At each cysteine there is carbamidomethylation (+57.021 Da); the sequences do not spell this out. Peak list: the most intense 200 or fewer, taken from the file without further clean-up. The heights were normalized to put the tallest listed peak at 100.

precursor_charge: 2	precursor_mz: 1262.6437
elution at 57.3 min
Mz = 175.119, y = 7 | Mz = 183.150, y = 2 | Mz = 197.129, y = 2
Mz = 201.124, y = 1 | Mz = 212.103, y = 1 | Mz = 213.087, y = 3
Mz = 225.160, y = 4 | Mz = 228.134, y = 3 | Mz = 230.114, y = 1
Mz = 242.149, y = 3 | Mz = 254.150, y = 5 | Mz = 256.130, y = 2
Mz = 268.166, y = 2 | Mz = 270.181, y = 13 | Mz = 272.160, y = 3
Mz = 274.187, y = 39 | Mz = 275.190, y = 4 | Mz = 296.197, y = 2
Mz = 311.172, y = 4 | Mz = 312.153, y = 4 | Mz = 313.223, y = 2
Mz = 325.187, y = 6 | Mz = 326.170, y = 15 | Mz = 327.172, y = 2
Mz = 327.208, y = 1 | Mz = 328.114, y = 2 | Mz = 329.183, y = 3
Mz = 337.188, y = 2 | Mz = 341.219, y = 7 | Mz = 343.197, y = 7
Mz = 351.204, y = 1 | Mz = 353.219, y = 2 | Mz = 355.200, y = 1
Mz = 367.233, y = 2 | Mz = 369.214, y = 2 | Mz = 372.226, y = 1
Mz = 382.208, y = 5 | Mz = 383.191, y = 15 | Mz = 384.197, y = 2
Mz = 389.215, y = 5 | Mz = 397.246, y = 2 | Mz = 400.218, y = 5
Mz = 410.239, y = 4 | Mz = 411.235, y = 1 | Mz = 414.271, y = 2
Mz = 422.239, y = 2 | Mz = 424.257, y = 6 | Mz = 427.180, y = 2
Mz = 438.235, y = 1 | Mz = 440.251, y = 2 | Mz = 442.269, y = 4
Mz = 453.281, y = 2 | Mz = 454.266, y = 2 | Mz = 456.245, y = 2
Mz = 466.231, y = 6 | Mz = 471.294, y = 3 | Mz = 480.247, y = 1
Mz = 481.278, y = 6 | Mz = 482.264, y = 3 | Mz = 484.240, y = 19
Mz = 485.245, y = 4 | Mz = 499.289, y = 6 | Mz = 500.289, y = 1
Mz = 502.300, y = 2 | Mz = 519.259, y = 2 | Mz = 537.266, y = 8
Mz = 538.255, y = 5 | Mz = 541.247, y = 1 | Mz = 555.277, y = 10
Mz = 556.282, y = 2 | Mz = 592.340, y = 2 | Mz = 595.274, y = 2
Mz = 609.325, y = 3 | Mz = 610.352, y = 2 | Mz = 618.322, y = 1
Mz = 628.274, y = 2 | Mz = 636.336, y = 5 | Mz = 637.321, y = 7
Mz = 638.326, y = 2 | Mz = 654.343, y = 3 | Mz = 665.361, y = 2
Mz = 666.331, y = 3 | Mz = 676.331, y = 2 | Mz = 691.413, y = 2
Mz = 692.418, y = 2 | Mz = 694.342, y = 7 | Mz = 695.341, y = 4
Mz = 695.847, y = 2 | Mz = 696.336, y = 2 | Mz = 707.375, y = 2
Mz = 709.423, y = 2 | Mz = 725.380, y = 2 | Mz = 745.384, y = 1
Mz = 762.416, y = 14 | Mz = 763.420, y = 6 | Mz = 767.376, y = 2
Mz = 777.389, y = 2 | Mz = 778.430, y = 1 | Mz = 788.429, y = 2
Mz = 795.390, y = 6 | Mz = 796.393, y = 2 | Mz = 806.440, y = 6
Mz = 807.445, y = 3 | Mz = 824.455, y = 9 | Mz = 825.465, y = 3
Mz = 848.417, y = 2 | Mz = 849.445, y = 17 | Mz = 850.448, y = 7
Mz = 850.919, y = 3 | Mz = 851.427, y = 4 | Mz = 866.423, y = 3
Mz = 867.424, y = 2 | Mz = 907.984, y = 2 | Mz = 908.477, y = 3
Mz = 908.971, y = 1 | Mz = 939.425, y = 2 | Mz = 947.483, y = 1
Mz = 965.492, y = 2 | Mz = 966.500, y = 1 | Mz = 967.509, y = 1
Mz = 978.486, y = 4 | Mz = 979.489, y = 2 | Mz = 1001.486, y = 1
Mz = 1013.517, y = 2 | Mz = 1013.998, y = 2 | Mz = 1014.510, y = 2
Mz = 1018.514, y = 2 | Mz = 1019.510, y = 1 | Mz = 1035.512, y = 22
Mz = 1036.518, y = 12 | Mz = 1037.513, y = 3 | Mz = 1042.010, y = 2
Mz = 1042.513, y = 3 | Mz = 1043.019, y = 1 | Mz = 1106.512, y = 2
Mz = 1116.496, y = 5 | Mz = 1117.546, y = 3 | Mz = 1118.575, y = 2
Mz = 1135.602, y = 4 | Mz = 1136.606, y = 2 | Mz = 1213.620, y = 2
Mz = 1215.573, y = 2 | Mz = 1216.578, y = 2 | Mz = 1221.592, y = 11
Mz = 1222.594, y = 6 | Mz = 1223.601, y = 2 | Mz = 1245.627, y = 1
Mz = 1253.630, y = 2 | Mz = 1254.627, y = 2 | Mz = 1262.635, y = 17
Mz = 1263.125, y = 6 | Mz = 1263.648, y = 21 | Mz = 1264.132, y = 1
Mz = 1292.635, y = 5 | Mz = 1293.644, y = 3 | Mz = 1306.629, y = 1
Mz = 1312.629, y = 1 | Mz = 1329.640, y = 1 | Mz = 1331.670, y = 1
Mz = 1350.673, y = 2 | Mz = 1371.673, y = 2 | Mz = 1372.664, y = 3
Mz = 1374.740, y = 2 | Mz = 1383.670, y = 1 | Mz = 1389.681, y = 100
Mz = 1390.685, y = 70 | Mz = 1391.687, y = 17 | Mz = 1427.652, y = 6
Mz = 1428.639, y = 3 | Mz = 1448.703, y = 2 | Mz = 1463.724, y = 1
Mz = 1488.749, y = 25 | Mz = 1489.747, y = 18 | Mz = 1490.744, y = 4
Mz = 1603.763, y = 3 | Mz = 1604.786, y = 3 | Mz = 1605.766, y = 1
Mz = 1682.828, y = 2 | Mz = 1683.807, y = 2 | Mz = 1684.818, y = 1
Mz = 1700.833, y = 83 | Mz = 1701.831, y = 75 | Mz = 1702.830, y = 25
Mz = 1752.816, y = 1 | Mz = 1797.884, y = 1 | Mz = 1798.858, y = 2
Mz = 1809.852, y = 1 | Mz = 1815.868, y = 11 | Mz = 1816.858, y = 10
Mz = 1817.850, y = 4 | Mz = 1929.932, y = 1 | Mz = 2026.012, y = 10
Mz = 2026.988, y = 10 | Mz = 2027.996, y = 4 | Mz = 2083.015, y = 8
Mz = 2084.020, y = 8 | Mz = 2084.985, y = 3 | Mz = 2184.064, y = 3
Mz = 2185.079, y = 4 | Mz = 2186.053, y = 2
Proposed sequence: VAVATGPLDPDVPAWGESPYLDVR
Est. probability: 0.99
Elemental formula: C115H174N28O36
Calculated monoisotopic mass: 2523.2646 Da
Error: +3.3 ppm
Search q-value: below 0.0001
Protein: Small RNA 2'-O-methyltransferase (FRAAL0279, Q0RTY9)
Taxon: Frankia alni
Assignments: 175.119 (y1) | 274.187 (y2) | 389.215 (y3) | 502.300 (y4) | 665.361 (y5) | 762.416 (y6) | 849.445 (y7) | 978.486 (y8) | 1035.512 (y9) | 1221.592 (y10) | 1292.635 (y11) | 1389.681 (y12) | 1488.749 (y13) | 1700.833 (y15) | 850.919 (y15^2) | 1815.868 (y16) | 2026.012 (y18) | 2083.015 (y19) | 1042.010 (y19^2) | 2184.064 (y20) | 270.181 (b3) | 341.219 (b4) | 442.269 (b5) | 499.289 (b6) | 709.423 (b8) | 824.455 (b9) | 1135.602 (b12) | 745.384 (y6-NH3) | 1371.673 (y12-H2O) | 1372.664 (y12-NH3) | 1682.828 (y15-H2O) | 1683.807 (y15-NH3) | 424.257 (b5-H2O) | 481.278 (b6-H2O) | 691.413 (b8-H2O) | 806.440 (b9-H2O) | 1018.514 (b11-H2O) | 313.223 (a4) | 414.271 (a5) | 471.294 (a6) | 1253.630 (precursor-H2O^2) | 1262.635 (precursor^2) | 197.129 (int. VP) | 212.103 (int. ATG-H2O) | 213.087 (int. DP) | 230.114 (int. ATG) | 242.149 (int. AVA) | 254.150 (int. VAT-H2O) | 256.130 (int. TGP) | 268.166 (int. GPL) | 272.160 (int. VAT) | 312.153 (int. PDV) | 326.170 (int. PLD) | 328.114 (int. DPD) | 329.183 (int. VATG) | 343.197 (int. AVAT) | 369.214 (int. TGPL) | 383.191 (int. GPLD) | 427.180 (int. DPDV) | 480.247 (int. PDVPA) | 538.255 (int. PLDPD) | 628.274 (int. PAWGES) | 637.321 (int. PLDPDV) | 275.190 (y2 isotope) | 327.172 (int. PLD isotope) | 384.197 (int. GPLD isotope) | 500.289 (b6 isotope) | 638.326 (int. PLDPDV isotope) | 692.418 (b8-H2O isotope) | 763.420 (y6 isotope) | 807.445 (b9-H2O isotope) | 825.465 (b9 isotope) | 850.448 (y7 isotope) | 851.427 (y15^2 isotope) | 979.489 (y8 isotope) | 1019.510 (b11-H2O isotope) | 1036.518 (y9 isotope) | 1037.513 (y9 2nd isotope) | 1042.513 (y19^2 isotope) | 1043.019 (y19^2 2nd isotope) | 1136.606 (b12 isotope) | 1222.594 (y10 isotope) | 1223.601 (y10 2nd isotope) | 1293.644 (y11 isotope) | 1390.685 (y12 isotope) | 1391.687 (y12 2nd isotope) | 1489.747 (y13 isotope) | 1490.744 (y13 2nd isotope) | 1684.818 (y15-NH3 isotope) | 1701.831 (y15 isotope) | 1702.830 (y15 2nd isotope) | 1816.858 (y16 isotope) | 1817.850 (y16 2nd isotope) | 2084.020 (y19 isotope) | 2185.079 (y20 isotope)

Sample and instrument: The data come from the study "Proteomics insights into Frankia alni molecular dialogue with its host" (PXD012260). Source organism: Frankia alni ACN14a. Experimental condition: strain: ACN14a. Protein cleavage by trypsin. Data acquired on Q Exactive.